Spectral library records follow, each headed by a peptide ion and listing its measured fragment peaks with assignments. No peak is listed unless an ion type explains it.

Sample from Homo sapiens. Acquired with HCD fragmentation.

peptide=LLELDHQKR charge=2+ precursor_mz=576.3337
peak(110.07, 4) H immonium
peak(175.12, 26) y1
peak(199.18, 88) a2
peak(215.14, 8) internal LE-CO
peak(227.18, 43) b2
peak(243.13, 6) internal LE
peak(303.21, 9) y2
peak(356.22, 34) b3
peak(398.73, 9) y6^2+
peak(454.24, 29) y7-H2O^2+
peak(463.25, 28) y7^2+
peak(519.79, 48) y8^2+
peak(567.32, 23) precursor-H2O^2+
peak(568.33, 88) y4
peak(683.36, 41) y5
peak(796.45, 58) y6
peak(925.49, 100) y7
Estimated probability: 99%

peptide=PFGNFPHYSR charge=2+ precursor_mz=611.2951
peak(110.07, 8) H immonium
peak(120.08, 31) F immonium
peak(136.08, 45) Y immonium
peak(175.12, 9) y1
peak(217.13, 53) a2
peak(245.13, 21) b2
peak(319.14, 6) internal FGN
peak(416.19, 11) b4
peak(425.21, 10) y3
peak(562.28, 8) y4
peak(563.26, 11) b5
peak(602.78, 10) precursor-NH3^2+
peak(659.32, 100) y5
peak(806.40, 18) y6
peak(977.46, 63) y8
peak(1124.53, 33) y9
Estimated probability: 99%